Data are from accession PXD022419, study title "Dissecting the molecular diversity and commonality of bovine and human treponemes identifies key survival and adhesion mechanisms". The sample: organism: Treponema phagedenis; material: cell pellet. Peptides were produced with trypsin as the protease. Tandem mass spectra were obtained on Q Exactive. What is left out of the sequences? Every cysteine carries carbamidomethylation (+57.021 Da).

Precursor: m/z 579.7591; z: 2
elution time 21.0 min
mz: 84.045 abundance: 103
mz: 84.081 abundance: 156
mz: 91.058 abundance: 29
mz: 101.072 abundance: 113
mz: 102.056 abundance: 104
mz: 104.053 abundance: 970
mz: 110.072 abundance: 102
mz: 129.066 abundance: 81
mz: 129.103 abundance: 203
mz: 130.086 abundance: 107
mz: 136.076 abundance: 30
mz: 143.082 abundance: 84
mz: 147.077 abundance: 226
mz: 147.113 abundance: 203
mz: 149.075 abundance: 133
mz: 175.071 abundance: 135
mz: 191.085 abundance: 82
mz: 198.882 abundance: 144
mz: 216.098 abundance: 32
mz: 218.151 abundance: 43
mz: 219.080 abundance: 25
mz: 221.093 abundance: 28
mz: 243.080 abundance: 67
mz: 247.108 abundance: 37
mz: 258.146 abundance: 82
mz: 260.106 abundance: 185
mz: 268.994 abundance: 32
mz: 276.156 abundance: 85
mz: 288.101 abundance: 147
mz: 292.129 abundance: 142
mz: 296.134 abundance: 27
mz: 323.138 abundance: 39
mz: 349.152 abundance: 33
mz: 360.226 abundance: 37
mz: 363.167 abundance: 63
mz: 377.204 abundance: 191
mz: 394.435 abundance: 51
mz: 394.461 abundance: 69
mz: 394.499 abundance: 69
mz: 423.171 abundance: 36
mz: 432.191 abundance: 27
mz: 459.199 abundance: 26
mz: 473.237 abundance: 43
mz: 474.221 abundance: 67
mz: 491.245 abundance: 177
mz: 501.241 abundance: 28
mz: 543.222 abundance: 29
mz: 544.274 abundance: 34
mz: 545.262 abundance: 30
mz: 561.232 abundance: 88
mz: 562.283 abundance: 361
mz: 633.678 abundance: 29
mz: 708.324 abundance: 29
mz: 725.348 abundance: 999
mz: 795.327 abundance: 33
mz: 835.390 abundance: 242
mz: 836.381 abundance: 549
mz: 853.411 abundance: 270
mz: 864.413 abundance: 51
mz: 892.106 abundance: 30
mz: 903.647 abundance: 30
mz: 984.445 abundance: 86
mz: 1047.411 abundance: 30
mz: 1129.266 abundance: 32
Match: SSMQYANTEK 0.99
Calculated monoisotopic mass: 1157.5023 Da | Precursor error: +1.2 ppm | Explained intensity: 81% | Backbone bonds with an ion: 8 of 9 | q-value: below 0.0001 | Protein: BMP family ABC transporter substrate-binding protein (tpn, A0A0B7GZX0) | Residues: 155-164 | Neutral mass: 1157.504 Da
Interpreted peaks:
y1: 147.113
y2: 276.156
y3: 377.204
y4: 491.245
y5: 562.283
y6: 725.348
y7: 853.411
y8: 984.445
b2: 175.071
y1-H2O: 129.103
y1-NH3: 130.086
y2-H2O: 258.146
y4-H2O: 473.237
y4-NH3: 474.221
y5-H2O: 544.274
y5-NH3: 545.262
y6-NH3: 708.324
y7-H2O: 835.390
y7-NH3: 836.381
b3-H2O: 288.101
a2: 147.077
int SM-CO: 191.085
int NT: 216.098
int SM: 219.080
int MQ: 260.106
int QY: 292.129
int YAN: 349.152
int QYA: 363.167
int MQY: 423.171
imm(E-H2O): 84.045
imm(K-NH3): 84.081
imm(Q): 101.072
imm(E): 102.056
imm(M): 104.053
imm(Y): 136.076